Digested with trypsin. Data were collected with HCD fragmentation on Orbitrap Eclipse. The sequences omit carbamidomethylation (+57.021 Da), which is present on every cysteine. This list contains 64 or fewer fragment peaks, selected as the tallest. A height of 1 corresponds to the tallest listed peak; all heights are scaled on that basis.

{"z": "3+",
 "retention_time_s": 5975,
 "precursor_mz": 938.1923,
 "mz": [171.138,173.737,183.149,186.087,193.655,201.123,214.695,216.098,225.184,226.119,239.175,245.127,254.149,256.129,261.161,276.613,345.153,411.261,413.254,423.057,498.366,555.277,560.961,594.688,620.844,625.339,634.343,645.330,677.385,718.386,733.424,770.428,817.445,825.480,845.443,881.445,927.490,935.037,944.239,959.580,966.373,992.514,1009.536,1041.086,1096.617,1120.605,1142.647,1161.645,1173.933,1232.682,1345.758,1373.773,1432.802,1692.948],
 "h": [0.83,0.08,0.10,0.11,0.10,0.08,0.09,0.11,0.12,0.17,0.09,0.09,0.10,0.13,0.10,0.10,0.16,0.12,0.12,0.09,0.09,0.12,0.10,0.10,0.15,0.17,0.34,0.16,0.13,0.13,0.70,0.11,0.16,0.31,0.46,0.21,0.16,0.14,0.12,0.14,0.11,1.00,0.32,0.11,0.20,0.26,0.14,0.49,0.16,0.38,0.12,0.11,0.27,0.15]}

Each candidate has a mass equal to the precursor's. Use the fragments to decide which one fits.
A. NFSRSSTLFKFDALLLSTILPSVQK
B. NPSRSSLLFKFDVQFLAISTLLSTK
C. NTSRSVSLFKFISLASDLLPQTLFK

Best fit: C
Ion types: b and y; matched: 0 for A, 0 for B and 15 for C.

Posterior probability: 99%
Annotated peaks:
- y6, 733.424
- y8, 959.580
- y10, 1161.645
- y11, 1232.682
- y12, 1345.758
- y13, 1432.802
- y15, 1692.948
- y18++, 1041.086
- b2, 216.098
- b6, 645.330
- b8, 845.443
- b9, 992.514
- b10, 1120.605
- b11++, 634.343
- b17++, 927.490
- b11-H2O++, 625.339
- b15-H2O++, 817.445
- internal-SL, 201.123
- internal-PQ, 226.119
- internal-LF, 261.161